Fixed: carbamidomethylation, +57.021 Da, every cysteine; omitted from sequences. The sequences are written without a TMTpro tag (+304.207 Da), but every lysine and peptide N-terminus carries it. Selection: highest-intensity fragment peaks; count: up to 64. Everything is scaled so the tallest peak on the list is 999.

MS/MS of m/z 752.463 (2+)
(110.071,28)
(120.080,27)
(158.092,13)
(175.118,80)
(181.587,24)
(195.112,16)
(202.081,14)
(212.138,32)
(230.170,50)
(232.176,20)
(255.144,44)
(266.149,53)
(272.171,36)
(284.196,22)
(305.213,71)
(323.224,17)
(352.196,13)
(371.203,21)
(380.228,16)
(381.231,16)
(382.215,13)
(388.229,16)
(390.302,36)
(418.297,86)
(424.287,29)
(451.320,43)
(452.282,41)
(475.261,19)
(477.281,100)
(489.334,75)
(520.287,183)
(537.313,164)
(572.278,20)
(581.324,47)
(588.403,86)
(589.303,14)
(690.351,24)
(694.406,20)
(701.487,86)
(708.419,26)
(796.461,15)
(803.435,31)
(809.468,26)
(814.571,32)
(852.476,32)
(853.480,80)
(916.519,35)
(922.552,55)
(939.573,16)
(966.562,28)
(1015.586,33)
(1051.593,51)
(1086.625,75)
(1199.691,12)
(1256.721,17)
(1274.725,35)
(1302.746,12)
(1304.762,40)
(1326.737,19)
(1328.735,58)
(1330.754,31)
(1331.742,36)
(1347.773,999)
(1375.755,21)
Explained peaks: 158.09 [y(1)-NH3+], 175.12 [y(1)+], 284.20 [internal-AVL], 305.21 [cleaved tag], 371.20 [y(3)-NH3+], 388.23 [y(3)+], 390.30 [a(1)+], 418.30 [b(1)+], 475.26 [y(4)+], 489.33 [b(2)+], 572.28 [y(5)-NH3+], 588.40 [b(3)+], 589.30 [y(5)+], 690.35 [y(6)+], 701.49 [b(4)+], 803.44 [y(7)+], 814.57 [b(5)+], 916.52 [y(8)+], 1015.59 [y(9)+], 1086.63 [y(10)+]
Proposed peptides:
1) LAVLITNSNVR (0.99)
PTMs: only the fixed ones
Calculated monoisotopic mass: 1502.9105 Da
Cleavages seen: 9 of 10
Protein: Galactokinase (Galk1, Q9R0N0)
Protein positions: 218-228
Organism: Mus musculus
Measured neutral mass: 1502.911 Da

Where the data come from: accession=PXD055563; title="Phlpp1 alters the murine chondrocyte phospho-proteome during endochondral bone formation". Sample source (organism): Mus musculus. Experimental condition: material: chondrocytes; extract: total protein (unenriched); fraction: 11. Cleavage enzyme: trypsin. Note that the instrument was Orbitrap Fusion Lumos.